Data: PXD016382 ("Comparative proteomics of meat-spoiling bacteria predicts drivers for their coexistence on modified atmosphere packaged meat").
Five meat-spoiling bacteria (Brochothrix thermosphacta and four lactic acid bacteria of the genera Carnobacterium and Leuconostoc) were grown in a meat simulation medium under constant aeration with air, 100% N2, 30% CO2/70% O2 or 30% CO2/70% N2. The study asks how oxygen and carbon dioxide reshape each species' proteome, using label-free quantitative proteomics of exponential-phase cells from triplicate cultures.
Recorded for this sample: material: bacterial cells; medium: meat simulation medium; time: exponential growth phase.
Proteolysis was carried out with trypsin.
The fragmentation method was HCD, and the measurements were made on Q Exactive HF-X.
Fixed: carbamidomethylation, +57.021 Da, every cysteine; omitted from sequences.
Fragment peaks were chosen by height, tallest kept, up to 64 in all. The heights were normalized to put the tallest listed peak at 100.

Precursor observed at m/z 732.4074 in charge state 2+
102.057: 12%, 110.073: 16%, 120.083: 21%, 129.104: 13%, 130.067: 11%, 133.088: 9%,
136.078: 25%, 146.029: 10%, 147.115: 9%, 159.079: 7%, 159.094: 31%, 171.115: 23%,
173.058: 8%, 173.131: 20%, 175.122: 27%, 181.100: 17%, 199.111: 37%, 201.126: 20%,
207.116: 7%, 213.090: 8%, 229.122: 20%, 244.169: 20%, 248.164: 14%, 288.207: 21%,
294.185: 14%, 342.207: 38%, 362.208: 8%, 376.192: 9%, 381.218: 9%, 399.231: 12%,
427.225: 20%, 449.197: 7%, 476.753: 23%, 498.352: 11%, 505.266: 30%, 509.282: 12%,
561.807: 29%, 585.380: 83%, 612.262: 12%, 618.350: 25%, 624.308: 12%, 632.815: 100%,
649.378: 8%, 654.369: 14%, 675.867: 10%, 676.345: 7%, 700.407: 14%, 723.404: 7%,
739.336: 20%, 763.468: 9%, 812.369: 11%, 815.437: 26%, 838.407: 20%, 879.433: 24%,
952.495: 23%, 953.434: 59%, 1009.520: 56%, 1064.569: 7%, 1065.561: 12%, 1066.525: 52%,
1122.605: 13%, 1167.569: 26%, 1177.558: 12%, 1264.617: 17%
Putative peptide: LDILGHDDPTVIR
Assignment confidence: almost certain
Elemental formula: C64H106N18O21
Bond coverage: 10 of 12
Ions assigned:
* 175.122 = y1
* 288.207 = y2
* 585.380 = y5
* 700.407 = y6
* 815.437 = y7
* 952.495 = y8
* 476.753 = y8²⁺
* 1009.520 = y9
* 505.266 = y9²⁺
* 1122.605 = y10
* 561.807 = y10²⁺
* 618.350 = y11²⁺
* 675.867 = y12²⁺
* 229.122 = b2
* 342.207 = b3
* 649.378 = b6
* 879.433 = b8
* 201.126 = a2
* 723.404 = p-H2O²⁺
* 399.231 = internal DILG
* 110.073 = Imm-H